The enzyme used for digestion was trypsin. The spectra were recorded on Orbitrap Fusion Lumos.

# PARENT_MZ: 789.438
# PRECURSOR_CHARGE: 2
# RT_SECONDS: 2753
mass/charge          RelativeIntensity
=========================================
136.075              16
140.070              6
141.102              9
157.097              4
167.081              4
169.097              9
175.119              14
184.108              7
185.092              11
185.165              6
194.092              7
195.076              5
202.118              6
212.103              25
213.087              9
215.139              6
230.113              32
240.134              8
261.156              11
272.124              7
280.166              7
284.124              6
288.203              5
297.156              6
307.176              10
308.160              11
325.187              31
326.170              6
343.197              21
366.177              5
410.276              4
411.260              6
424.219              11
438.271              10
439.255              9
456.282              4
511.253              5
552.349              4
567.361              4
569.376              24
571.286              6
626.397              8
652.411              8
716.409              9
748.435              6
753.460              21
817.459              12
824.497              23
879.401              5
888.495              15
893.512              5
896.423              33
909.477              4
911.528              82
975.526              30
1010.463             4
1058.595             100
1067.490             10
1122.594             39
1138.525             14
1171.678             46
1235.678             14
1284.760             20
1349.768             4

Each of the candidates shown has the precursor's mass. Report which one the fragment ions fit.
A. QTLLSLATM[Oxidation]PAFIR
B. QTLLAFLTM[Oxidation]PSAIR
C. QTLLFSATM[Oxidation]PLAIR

C, sequence QTLLFSATM[Oxidation]PLAIR. b and y ions with a match: 8 for A, 7 for B and 12 for C.

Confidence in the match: 99%
Interpreted peaks:
* 175.119 = y1
* 202.118 = a2
* 212.103 = b2-H2O
* 213.087 = b2-NH3
* 230.113 = b2
* 288.203 = y2
* 325.187 = b3-H2O
* 326.170 = b3-NH3
* 343.197 = b3
* 438.271 = b4-H2O
* 439.255 = b4-NH3
* 456.282 = b4
* 552.349 = y5-NH3
* 569.376 = y5
* 652.411 = y6-CH4SO
* 716.409 = y6
* 753.460 = y7-CH4SO
* 817.459 = y7
* 824.497 = y8-CH4SO
* 888.495 = y8
* 911.528 = y9-CH4SO
* 975.526 = y9
* 1058.595 = y10-CH4SO
* 1122.594 = y10
* 1171.678 = y11-CH4SO
* 1235.678 = y11
* 1284.760 = y12-CH4SO